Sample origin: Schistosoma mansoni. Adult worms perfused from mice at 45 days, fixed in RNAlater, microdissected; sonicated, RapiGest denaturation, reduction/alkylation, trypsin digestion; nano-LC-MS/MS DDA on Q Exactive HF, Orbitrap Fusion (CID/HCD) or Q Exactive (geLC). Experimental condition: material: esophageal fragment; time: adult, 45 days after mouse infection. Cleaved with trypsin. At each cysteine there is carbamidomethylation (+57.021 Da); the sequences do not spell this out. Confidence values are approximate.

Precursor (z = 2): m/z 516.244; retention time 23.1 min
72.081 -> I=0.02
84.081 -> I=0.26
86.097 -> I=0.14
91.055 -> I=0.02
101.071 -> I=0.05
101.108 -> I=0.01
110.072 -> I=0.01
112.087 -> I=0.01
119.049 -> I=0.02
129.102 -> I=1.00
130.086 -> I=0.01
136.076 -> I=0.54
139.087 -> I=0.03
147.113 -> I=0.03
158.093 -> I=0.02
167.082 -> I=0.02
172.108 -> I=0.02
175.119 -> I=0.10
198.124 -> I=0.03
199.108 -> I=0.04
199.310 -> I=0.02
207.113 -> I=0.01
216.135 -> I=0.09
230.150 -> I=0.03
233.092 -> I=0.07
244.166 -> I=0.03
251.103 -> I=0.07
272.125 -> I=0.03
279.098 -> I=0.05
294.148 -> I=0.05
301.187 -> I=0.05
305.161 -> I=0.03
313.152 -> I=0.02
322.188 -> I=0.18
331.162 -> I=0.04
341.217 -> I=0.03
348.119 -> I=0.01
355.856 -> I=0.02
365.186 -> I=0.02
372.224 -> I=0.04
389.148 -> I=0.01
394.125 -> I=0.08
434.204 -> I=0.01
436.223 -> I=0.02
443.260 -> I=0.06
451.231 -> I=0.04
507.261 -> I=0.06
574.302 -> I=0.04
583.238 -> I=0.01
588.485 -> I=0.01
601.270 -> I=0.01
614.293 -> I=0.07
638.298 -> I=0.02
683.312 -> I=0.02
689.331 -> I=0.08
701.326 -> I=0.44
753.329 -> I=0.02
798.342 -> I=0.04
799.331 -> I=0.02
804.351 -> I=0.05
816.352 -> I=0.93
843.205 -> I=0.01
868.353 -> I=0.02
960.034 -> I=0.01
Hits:
* SKDSYEFR - 99%
Molecular formula: C45H66N12O16; Explained intensity: 58%; Cleavages seen: 6 of 7; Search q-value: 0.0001; Order not fixed by the main ion series: S1-K2
Identified fragments:
84.081,imm. K-NH3
101.108,imm. K
112.087,imm. R-NH3
136.076,imm. Y
158.093,y1-NH3
175.119,y1
198.124,b2-H2O
199.108,b2-NH3
216.135,b2
233.092,int. SY-H2O
251.103,int. SY
305.161,y2-NH3
313.152,b3-H2O
322.188,y2
331.162,b3
434.204,y3-NH3
451.231,y3
614.293,y4
683.312,y5-H2O
701.326,y5
798.342,y6-H2O
799.331,y6-NH3
816.352,y6
Likely co-fragmented peptide: YDDMAAAM(+15.99)K/2 at m/z 516.21, with y1 147.113, b2 279.098, y2 294.148, y3 365.186, b3 394.125, y4 436.223, y5 507.261, y6 638.298, y7 753.329, y8 868.353